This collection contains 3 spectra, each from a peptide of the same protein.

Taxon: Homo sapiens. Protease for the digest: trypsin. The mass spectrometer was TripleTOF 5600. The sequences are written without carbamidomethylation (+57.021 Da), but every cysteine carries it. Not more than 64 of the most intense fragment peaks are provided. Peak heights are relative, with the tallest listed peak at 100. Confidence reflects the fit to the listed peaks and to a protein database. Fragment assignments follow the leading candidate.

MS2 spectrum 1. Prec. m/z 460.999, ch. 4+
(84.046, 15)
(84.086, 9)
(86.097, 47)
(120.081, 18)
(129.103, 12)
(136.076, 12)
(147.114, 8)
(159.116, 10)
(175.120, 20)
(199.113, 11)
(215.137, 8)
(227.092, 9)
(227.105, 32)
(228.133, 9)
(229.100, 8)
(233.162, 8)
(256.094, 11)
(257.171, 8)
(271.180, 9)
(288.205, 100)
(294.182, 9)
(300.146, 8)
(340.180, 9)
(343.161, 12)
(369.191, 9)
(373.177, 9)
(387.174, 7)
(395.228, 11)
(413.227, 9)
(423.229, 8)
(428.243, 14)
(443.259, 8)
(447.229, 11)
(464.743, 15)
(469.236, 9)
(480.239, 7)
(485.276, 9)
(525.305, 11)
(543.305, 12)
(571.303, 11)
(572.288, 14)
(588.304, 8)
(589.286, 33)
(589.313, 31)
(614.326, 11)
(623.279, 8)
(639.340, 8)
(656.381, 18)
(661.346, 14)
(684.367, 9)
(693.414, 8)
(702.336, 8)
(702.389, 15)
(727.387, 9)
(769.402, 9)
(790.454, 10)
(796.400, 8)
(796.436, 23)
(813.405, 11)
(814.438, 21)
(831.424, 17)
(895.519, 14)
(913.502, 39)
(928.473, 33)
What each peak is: y1+ +R (175.120) | y2+ +L (288.205) | y5+ +EGD (589.286) | y6+ +L (702.389) | y7+ +E (831.424) | y8+ +P (928.473) | y8++ (464.743) | b4+ (428.243) | b7+ +IDA (727.387) | b8+ +S (814.438) | b9+ +V (913.502) | y2-NH3+ (271.180) | y6-H2O+ (684.367) | y7-H2O+ (813.405) | b6-NH3+ (639.340) | precursor+++ (614.326) | internal PE (227.105) | imm L/I (86.097)
Interpretation: LKGEIDASVPELEGDLR
Estimated confidence: almost certain
Competing matches: n/a

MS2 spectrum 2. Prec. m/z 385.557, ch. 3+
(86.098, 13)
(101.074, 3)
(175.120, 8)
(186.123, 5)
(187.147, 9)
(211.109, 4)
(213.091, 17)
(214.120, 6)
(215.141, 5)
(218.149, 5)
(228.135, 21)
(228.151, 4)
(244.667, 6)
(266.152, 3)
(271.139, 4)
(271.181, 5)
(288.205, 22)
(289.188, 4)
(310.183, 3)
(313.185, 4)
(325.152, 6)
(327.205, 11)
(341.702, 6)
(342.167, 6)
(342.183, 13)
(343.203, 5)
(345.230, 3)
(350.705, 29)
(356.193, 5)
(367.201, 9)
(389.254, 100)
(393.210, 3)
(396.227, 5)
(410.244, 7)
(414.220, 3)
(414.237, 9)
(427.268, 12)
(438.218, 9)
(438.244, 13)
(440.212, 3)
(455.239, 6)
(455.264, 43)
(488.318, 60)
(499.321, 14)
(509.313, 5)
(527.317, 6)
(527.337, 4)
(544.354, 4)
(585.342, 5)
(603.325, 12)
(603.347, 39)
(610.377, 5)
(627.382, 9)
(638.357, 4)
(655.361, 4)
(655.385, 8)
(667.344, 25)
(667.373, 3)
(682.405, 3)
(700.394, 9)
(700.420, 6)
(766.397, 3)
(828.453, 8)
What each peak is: y1+ +R (175.120) | y2+ +L (288.205) | y3+ +T (389.254) | y4+ +V (488.318) | y4++ (244.667) | y5+ +D (603.347) | y6+ +P (700.394) | y6++ (350.705) | y8+ +GA (828.453) | b2+ +LN (228.135) | b3+ +V (327.205) | b5+ +GA (455.264) | b7+ +PD (667.344) | b8+ +V (766.397) | y2-NH3+ (271.181) | y3-H2O++ (186.123) | y5-H2O+ (585.342) | y6-H2O++ (341.702) | b2-NH3+ (211.109) | b4-NH3+ (367.201) | a5+ (427.268) | internal TL-CO (187.147) | internal NV (214.120) | internal TL (215.141) | internal NVG (271.139) | imm L/I (86.098)
Interpretation: LNVGAPDVTLR
Estimated confidence: almost certain
Competing matches: n/a

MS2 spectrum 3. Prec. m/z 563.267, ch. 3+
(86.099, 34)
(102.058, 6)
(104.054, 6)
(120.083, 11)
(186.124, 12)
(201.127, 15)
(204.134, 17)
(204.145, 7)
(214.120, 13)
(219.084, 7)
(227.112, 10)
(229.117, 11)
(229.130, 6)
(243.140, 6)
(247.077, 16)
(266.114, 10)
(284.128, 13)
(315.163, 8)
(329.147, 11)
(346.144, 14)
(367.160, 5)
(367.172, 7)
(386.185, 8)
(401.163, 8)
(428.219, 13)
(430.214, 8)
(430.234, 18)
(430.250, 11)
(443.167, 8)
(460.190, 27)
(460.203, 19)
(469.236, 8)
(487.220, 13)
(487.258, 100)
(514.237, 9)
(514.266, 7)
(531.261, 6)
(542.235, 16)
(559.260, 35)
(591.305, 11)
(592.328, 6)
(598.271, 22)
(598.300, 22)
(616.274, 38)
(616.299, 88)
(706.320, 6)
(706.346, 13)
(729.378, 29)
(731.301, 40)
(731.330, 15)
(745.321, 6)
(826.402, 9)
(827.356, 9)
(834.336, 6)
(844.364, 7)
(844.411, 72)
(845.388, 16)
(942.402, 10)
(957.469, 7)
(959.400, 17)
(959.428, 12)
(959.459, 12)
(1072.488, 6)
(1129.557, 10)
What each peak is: y2+ +GK (204.134) | y4+ +PE (430.234) | y5+ +G (487.258) | y6+ +E (616.299) | y7+ +I (729.378) | y8+ +D (844.411) | y11+ +GDI (1129.557) | b2+ +MD (247.077) | b3+ +V (346.144) | b4+ +N (460.190) | b5+ +V (559.260) | b6+ +G (616.274) | b7+ +D (731.301) | b9+ +ID (959.400) | b10+ +I (1072.488) | y2-H2O+ (186.124) | y3-H2O+ (315.163) | y5-H2O+ (469.236) | y8-H2O+ (826.402) | b4-NH3+ (443.167) | b5-NH3+ (542.235) | b6-H2O+ (598.271) | b8-NH3+ (827.356) | b9-NH3+ (942.402) | a2+ (219.084) | a5+ (531.261) | internal VN (214.120) | internal EGP-H2O (266.114) | internal EGP (284.128) | internal DVN (329.147) | internal DVNV (428.219) | imm L/I (86.099) | imm M (104.054)
Interpretation: MDVNVGDIDIEGPEGK
Estimated confidence: almost certain
Competing matches: n/a

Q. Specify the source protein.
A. Neuroblast differentiation-associated protein AHNAK (AHNAK, Q09666).